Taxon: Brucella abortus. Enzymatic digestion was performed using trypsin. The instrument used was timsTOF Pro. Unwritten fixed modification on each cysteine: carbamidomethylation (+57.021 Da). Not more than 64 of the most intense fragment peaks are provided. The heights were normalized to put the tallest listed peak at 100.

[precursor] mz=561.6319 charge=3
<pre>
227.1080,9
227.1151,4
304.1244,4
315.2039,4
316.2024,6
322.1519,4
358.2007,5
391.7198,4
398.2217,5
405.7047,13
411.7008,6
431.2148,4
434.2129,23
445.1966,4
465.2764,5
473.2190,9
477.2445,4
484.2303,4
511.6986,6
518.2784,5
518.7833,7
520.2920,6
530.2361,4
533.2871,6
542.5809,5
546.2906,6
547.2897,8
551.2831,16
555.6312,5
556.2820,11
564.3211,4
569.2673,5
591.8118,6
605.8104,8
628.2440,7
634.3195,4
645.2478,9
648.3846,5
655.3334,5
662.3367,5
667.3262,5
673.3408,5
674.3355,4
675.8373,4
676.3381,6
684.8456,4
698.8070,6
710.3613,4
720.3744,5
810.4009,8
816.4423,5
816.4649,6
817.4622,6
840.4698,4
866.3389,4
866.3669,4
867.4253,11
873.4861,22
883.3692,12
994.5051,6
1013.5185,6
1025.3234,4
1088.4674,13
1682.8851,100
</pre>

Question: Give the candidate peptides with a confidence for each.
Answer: SRPGFQHGPVFGTPAK (prob. 0.99)

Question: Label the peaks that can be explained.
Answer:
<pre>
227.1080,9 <unassigned>
227.1151,4 <b2-NH3+>
304.1244,4 <unassigned>
315.2039,4 <y3+>
316.2024,6 <unassigned>
322.1519,4 <unassigned>
358.2007,5 <unassigned>
391.7198,4 <unassigned>
398.2217,5 <unassigned>
405.7047,13 <b7++>
411.7008,6 <unassigned>
431.2148,4 <unassigned>
434.2129,23 <b8++>
445.1966,4 <unassigned>
465.2764,5 <unassigned>
473.2190,9 <unassigned>
477.2445,4 <unassigned>
484.2303,4 <unassigned>
511.6986,6 <unassigned>
518.2784,5 <unassigned>
518.7833,7 <unassigned>
520.2920,6 <unassigned>
530.2361,4 <unassigned>
533.2871,6 <unassigned>
542.5809,5 <unassigned>
546.2906,6 <unassigned>
547.2897,8 <unassigned>
551.2831,16 <unassigned>
555.6312,5 <parent-H2O+++>
556.2820,11 <unassigned>
564.3211,4 <unassigned>
569.2673,5 <unassigned>
591.8118,6 <unassigned>
605.8104,8 <b11++>
628.2440,7 <unassigned>
634.3195,4 <b12++>
645.2478,9 <unassigned>
648.3846,5 <unassigned>
655.3334,5 <b6-H2O+>
662.3367,5 <unassigned>
667.3262,5 <unassigned>
673.3408,5 <b6+>
674.3355,4 <unassigned>
675.8373,4 <b13-H2O++>
676.3381,6 <b13-NH3++>
684.8456,4 <b13++>
698.8070,6 <unassigned>
710.3613,4 <unassigned>
720.3744,5 <y14++>
810.4009,8 <b7+>
816.4423,5 <unassigned>
816.4649,6 <y8+>
817.4622,6 <unassigned>
840.4698,4 <unassigned>
866.3389,4 <unassigned>
866.3669,4 <unassigned>
867.4253,11 <b8+>
873.4861,22 <y9+>
883.3692,12 <unassigned>
994.5051,6 <unassigned>
1013.5185,6 <unassigned>
1025.3234,4 <unassigned>
1088.4674,13 <unassigned>
1682.8851,100 <parent+>
</pre>

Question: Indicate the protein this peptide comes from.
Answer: Homoserine dehydrogenase (hom, Q57CM2), residues 322 to 337.

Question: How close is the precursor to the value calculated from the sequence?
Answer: With a calculated m/z of 561.6302, the error comes to +3.0 ppm.